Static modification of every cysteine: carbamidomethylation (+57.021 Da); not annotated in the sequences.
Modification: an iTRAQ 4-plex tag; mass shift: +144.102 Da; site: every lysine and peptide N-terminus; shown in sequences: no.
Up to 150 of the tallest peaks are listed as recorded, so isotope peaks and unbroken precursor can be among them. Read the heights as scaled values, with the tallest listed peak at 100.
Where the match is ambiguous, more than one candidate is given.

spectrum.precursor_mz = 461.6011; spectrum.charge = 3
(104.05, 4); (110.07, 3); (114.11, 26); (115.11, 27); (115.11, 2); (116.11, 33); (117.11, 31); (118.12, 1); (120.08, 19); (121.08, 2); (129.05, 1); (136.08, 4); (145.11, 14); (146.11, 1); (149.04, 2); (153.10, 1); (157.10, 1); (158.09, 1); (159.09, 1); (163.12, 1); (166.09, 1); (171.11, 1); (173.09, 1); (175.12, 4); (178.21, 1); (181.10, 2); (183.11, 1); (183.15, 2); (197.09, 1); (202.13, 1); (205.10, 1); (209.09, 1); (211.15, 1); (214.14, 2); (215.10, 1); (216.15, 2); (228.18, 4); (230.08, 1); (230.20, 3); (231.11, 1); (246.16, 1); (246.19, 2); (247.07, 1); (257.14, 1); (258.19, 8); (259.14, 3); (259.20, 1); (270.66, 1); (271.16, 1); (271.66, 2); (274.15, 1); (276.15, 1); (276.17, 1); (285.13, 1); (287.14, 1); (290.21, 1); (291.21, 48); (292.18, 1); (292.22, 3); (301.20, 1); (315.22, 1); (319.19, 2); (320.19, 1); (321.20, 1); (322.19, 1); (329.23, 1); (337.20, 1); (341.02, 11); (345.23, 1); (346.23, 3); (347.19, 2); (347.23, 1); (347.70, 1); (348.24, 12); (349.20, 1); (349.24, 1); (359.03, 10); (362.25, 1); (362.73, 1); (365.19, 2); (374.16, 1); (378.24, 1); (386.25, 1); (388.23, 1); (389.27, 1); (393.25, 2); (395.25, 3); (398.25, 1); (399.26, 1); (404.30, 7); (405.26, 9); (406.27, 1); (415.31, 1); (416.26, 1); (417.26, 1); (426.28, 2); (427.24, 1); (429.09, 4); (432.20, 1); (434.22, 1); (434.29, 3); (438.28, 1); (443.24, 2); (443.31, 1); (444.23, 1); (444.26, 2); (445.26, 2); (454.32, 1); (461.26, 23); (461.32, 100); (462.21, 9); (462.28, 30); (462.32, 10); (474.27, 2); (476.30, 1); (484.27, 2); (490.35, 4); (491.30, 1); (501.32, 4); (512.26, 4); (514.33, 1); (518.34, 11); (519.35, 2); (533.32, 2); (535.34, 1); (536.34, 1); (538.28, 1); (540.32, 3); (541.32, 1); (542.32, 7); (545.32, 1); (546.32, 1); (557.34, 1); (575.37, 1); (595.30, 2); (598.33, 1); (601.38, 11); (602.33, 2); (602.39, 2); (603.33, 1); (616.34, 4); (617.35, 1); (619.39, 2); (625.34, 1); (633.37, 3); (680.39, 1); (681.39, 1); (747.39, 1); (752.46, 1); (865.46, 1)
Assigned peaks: 291.21 (y1 +K); 404.30 (y2 +L); 633.37 (y4 +DN); 258.19 (b1 +L); 405.26 (b2 +F); 518.34 (b3 +L); 619.39 (b4 +T); 865.46 (b6 +MD); 501.32 (y3-NH3); 616.34 (y4-NH3); 747.39 (y5-NH3); 601.38 (b4-H2O); 230.20 (a1); 490.35 (a3); 230.08 (internal-DN); 247.07 (internal-MD); 104.05 (immonium M); 120.08 (immonium F); 145.11 (cleaved tag); 114.11 (reporter ion); 115.11 (reporter ion); 115.11 (reporter ion); 116.11 (reporter ion); 117.11 (reporter ion); 118.12 (reporter ion iso1); 121.08 (immonium F iso1); 146.11 (cleaved tag iso1); 259.20 (b1 iso1); 292.22 (y1 iso1); 406.27 (b2 iso1); 519.35 (b3 iso1); 602.39 (b4-H2O iso1); 617.35 (y4-NH3 iso1)
Possible identities: {"LFLTMDNLK": "very high, 99%"}
Calculated mass: 1381.7883 Da | Precursor error: -4.9 ppm | Intensity explained: 45% | Taxon: Mus musculus | Observed mass: 1381.781 Da

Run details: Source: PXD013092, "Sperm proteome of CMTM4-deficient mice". The sample material stems from Mus musculus. Conditions of this sample: material: sperm; itraq mix: Cmtm4 knockout and wild type. The digesting enzyme was trypsin. Instrument: Q Exactive.